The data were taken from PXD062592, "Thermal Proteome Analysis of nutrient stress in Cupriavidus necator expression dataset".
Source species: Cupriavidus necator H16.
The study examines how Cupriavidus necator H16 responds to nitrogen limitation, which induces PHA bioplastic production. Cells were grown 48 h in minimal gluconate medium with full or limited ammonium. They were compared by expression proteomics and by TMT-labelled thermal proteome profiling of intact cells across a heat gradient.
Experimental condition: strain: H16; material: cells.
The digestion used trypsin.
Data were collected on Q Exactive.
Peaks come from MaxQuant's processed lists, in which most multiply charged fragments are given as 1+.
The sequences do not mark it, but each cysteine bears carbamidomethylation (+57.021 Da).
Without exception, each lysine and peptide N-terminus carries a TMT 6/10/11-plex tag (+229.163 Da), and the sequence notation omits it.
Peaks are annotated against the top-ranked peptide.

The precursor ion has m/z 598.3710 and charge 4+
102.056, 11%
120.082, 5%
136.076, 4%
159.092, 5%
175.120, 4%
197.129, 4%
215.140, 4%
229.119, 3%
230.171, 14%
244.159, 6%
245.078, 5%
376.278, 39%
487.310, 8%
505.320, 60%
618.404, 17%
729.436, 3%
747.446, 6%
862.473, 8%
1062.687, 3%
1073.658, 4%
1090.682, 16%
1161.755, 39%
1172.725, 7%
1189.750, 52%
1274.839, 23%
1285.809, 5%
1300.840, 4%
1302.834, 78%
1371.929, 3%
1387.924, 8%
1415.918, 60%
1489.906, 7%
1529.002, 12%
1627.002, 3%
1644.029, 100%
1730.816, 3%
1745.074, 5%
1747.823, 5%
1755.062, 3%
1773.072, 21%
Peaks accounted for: 102.056 is E immonium, 136.076 is Y immonium, 229.119 is LD internal, 230.171 is whole tag, 244.159 is y2-H2O++, 245.078 is DE internal, 376.278 is y1, 487.310 is y2-H2O, 505.320 is y2, 618.404 is y3, 729.436 is y4-H2O, 747.446 is y4, 862.473 is y5, 1062.687 is a5, 1073.658 is b5-NH3, 1090.682 is b5, 1161.755 is a6, 1172.725 is b6-NH3, 1189.750 is b6, 1274.839 is a7, 1285.809 is b7-NH3, 1302.834 is b7, 1387.924 is a8, 1415.918 is b8, 1529.002 is b9, 1627.002 is b10-NH3, 1644.029 is b10, 1745.074 is a11, 1755.062 is b11-H2O, 1773.072 is b11
Peptide candidates:
1. RKPYSVILLDEIEK - 99%
Matched intensity: 93%; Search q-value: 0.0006; Source protein: ATP-dependent Clp protease ATP-binding subunit (clpC2, Q0K1F3); Protein's organism: Cupriavidus necator; Precursor neutral mass: 2389.455 Da